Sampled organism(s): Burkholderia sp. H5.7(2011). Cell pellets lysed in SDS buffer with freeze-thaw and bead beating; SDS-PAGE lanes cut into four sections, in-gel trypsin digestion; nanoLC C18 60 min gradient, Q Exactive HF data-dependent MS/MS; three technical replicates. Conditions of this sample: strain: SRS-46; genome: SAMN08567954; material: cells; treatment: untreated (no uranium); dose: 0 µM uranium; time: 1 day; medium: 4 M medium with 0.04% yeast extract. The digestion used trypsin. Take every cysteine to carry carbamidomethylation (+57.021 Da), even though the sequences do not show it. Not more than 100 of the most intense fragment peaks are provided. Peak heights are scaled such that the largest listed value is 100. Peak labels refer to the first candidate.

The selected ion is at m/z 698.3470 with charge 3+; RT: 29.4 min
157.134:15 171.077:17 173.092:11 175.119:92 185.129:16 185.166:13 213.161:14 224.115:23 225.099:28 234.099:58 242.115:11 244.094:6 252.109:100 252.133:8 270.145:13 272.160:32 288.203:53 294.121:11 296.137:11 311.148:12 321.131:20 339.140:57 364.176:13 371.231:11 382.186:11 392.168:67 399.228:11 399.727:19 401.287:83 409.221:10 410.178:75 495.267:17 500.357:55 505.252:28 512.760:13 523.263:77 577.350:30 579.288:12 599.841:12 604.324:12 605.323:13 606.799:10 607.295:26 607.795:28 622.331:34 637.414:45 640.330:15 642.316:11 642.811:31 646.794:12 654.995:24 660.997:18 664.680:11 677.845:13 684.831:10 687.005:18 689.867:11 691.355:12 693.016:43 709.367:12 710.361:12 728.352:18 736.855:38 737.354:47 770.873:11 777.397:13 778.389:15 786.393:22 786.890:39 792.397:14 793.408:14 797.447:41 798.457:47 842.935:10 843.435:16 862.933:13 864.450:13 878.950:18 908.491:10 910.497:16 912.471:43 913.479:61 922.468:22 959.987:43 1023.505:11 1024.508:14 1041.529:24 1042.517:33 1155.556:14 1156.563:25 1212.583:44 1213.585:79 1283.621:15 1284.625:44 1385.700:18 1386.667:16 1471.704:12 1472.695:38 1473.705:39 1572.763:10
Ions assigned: b3 = 252.109; y1 = 175.119; y3 = 401.287; b6 = 523.263; b5 = 410.178; b5-H2O = 392.168; b3-H2O = 234.099; b4 = 339.140; y4 = 500.357; y2 = 288.203; y5 = 637.414; y10 = 1212.583; y7 = 912.471; y6 = 797.447; b7 = 622.331; int(SAI) = 272.160; int(HS) = 225.099; b6-H2O = 505.252; y8 = 1041.529; a3 = 224.115; b4-H2O = 321.131; a6 = 495.267; int(AI) = 185.129; int(AI-CO) = 157.134; y11 = 1283.621; b9-H2O = 792.397; y8-H2O M+1 = 1024.508; y9 = 1155.556; int(IV) = 213.161; int(IV-CO) = 185.166; a4 = 311.148; b7-H2O = 604.324; b8-H2O = 691.355; y13 = 1471.704; b8 = 709.367; int(SAIV) = 371.231; y6^2+ = 399.228; y8-H2O = 1023.505; y11^2+ = 642.316; a5 = 382.186; int(TA) = 173.092; int(HSA) = 296.137; y10^2+ = 606.799; int(HSAI) = 409.221; int(NE) = 244.094
Matches:
* GGHSAIVSTAGNEDCHVILR - 0.99
Modified residues: only the fixed ones
Molecular formula: C86H141N29O30S
Calculated monoisotopic mass: 2092.0120 Da
Backbone bonds with an ion: 17 of 19
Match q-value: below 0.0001
Neutral mass: 2092.019 Da
Order not fixed by the main ion series: G1-H3